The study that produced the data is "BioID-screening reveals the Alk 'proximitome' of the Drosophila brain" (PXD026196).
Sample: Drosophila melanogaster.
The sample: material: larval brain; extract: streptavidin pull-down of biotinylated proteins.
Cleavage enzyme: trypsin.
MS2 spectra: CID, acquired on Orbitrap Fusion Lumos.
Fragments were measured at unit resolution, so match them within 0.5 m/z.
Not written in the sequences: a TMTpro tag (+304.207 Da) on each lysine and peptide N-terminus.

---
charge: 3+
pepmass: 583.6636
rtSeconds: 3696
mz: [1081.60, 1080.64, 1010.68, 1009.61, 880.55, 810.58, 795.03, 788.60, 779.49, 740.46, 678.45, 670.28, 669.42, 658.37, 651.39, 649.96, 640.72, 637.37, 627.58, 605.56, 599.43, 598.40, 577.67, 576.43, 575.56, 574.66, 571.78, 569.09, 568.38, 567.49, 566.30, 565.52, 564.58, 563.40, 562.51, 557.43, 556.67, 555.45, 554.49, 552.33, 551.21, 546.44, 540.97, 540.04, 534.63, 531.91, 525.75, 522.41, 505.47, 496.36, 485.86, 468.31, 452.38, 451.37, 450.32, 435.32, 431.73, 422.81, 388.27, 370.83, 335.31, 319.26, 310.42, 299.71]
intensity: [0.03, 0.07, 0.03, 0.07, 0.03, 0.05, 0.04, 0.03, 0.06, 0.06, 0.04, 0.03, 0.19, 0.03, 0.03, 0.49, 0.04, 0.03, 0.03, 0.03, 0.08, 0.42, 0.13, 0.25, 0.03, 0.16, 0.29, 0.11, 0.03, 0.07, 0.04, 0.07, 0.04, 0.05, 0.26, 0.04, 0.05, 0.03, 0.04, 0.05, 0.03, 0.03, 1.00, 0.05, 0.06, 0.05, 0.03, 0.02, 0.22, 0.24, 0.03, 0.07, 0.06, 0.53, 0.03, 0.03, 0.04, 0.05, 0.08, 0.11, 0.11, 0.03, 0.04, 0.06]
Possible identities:
1. YPLTTEAAM(ox)K: 0.99
PTMs: oxidation on M9 | Cleavages seen: 8 of 9 | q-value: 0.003 | Protein: IP17216p (RpL23a, A1A6X4) | Protein's organism: Drosophila melanogaster | Precursor neutral mass: 1747.969 Da
Assigned peaks: 540.97 b7^2, 451.37 y1, 649.96 b9^2, 598.40 y2, 576.43 b8^2, 496.36 b6-H2O^2, 505.47 b6^2, 669.42 y3, 370.83 y4^2, 335.31 y3^2, 599.43 y2 iso1, 1009.61 b6, 468.31 b1, 1080.64 b7, 779.49 b4, 740.46 y4, 452.38 y1 iso1, 678.45 b3, 1010.68 b6 iso1, 435.32 y5^2, 880.55 b5, 670.28 y3 iso1, 651.39 y3-H2O, 485.86 y6^2, 1081.60 b7 iso1